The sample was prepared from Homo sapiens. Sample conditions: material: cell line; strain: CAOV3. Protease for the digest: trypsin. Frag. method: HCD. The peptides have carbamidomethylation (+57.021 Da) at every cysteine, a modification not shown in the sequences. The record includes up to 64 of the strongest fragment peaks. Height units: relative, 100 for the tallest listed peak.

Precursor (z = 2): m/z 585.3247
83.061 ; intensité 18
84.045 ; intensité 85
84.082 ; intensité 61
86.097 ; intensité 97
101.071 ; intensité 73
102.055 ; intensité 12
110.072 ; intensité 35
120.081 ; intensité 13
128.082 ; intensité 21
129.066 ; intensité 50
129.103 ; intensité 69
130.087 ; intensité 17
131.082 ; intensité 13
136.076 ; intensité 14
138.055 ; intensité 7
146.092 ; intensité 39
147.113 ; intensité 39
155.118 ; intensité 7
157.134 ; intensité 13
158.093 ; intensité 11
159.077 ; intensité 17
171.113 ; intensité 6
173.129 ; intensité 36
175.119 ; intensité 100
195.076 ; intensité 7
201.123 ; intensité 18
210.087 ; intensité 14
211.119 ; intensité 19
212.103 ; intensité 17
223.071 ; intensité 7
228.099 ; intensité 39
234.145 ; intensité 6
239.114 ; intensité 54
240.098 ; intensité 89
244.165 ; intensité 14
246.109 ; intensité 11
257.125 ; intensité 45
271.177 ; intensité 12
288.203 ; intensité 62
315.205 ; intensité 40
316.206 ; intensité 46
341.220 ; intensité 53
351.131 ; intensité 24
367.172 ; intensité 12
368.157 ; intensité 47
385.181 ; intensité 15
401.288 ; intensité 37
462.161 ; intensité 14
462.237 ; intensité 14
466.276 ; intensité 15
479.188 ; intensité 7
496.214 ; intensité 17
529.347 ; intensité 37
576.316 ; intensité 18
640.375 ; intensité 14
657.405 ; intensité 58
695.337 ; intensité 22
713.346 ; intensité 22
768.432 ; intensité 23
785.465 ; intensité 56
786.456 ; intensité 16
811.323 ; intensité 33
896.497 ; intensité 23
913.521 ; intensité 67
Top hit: QQQQQQILR
Posterior probability: 99%
Modifications: none | Calculated mass: 1168.6313 Da | Error: +3.1 ppm | Cleavages seen: 7 of 8 | Source protein: Mediator of RNA polymerase II transcription subunit 12 (MED12, Q93074) | Measured neutral mass: 1168.635 Da | Stretches of unproven order: none
Peak labels:
| m/z | ion |
|---|---|
| 84.045 | imm. Q-NH3 |
| 86.097 | imm. L/I |
| 101.071 | a1 |
| 158.093 | y1-NH3 |
| 175.119 | y1 |
| 239.114 | b2-H2O |
| 240.098 | b2-NH3 |
| 257.125 | b2 |
| 271.177 | y2-NH3 |
| 288.203 | y2 |
| 367.172 | b3-H2O |
| 368.157 | b3-NH3 |
| 385.181 | b3 |
| 401.288 | y3 |
| 496.214 | b4-NH3 |
| 529.347 | y4 |
| 576.316 | p-H2O++ |
| 640.375 | y5-NH3 |
| 657.405 | y5 |
| 768.432 | y6-NH3 |
| 785.465 | y6 |
| 896.497 | y7-NH3 |
| 913.521 | y7 |